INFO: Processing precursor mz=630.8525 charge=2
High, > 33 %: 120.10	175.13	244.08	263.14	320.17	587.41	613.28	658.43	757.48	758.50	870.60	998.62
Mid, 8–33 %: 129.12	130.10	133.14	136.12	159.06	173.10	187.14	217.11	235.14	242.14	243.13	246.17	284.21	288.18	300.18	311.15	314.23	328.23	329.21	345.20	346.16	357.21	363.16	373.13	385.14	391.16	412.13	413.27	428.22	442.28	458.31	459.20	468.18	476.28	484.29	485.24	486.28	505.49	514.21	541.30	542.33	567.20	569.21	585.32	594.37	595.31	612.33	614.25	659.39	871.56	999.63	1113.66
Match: FDGALVAELVAR
Conf.: 99%
Chemical formula: C57H93N15O17
Precursor mass error: +2.4 ppm
Explained intensity: 51%
Bond coverage: 11 of 11
Species: Trypanosoma brucei
Precursor neutral mass: 1259.690 Da
Ion assignments:
175.13 y1
246.17 y2
345.20 y3
458.31 y4
587.41 y5
658.43 y6
757.48 y7
870.60 y8
998.62 y10
1113.66 y11
263.14 b2
320.17 b3
391.16 b4
328.23 y3-NH3
373.13 b4-H2O
486.28 b5-H2O
585.32 b6-H2O
235.14 a2
363.16 a4
476.28 a5
659.39 y6 isotope
758.50 y7 isotope
871.56 y8 isotope
999.63 y10 isotope

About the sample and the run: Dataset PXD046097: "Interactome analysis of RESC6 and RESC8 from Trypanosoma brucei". Sample origin: Trypanosoma brucei. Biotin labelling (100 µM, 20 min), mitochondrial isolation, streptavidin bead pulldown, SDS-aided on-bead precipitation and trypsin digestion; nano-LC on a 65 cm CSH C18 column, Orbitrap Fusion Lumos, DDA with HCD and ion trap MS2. Experimental condition: strain: procyclic form 29-13; material: mitochondrial extract; extract: streptavidin pulldown of biotinylated proteins; genotype: RESC6-TurboID, RESC14 RNAi. Digest: trypsin. These are HCD spectra acquired on Orbitrap Fusion Lumos. Fragment m/z values are accurate only to about 0.5.